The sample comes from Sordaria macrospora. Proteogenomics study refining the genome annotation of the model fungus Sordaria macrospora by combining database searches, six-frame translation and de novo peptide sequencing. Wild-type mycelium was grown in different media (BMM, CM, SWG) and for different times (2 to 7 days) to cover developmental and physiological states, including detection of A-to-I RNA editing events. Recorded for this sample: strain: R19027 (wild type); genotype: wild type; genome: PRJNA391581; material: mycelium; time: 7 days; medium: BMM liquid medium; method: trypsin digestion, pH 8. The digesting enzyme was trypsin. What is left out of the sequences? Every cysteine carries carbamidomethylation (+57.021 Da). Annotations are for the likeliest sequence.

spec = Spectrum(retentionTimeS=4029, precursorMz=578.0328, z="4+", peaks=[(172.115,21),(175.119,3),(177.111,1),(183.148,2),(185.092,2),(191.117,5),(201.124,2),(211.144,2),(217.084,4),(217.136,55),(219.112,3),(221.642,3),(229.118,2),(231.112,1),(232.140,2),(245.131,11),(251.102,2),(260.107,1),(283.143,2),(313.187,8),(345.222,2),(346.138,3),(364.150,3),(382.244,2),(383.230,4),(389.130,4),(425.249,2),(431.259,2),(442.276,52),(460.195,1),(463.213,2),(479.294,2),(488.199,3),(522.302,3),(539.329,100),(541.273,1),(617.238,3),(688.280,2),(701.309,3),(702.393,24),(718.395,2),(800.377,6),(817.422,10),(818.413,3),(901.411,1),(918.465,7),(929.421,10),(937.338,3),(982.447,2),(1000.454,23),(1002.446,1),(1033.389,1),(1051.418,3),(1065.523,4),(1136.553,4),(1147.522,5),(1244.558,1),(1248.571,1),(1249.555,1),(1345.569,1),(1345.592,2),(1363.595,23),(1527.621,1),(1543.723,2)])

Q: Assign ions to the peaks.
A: 175.119 is y(1); 183.148 is internal IP-CO; 185.092 is internal PS; 191.117 is internal AF-CO; 201.124 is internal VE-CO; 211.144 is internal IP; 217.136 is a(2); 219.112 is internal AF; 221.642 is y(4)++; 229.118 is internal VE; 232.140 is y(2); 245.131 is b(2); 260.107 is internal CV; 313.187 is internal PSK; 345.222 is y(3); 346.138 is internal FTD-H2O; 364.150 is internal FTD; 389.130 is internal PMC; 425.249 is y(4)-NH3; 442.276 is y(4); 488.199 is internal PMCV; 522.302 is y(5)-NH3; 539.329 is y(5); 617.238 is internal PMCVE; 688.280 is internal PMCVEA; 701.309 is internal PSKPMC; 702.393 is y(6); 817.422 is y(7); 918.465 is y(8)

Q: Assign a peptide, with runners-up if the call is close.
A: MIPSKPMCVEAFTDYPPLGR
Estimated probability: 99%

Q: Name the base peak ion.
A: The ion at m/z 539.329 is y(5), corresponding to the last 5 residues (PPLGR), charge 1+.

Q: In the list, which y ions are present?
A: y1, y2, y3, y4, y5, y6, y7 and y8.

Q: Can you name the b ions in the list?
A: b2.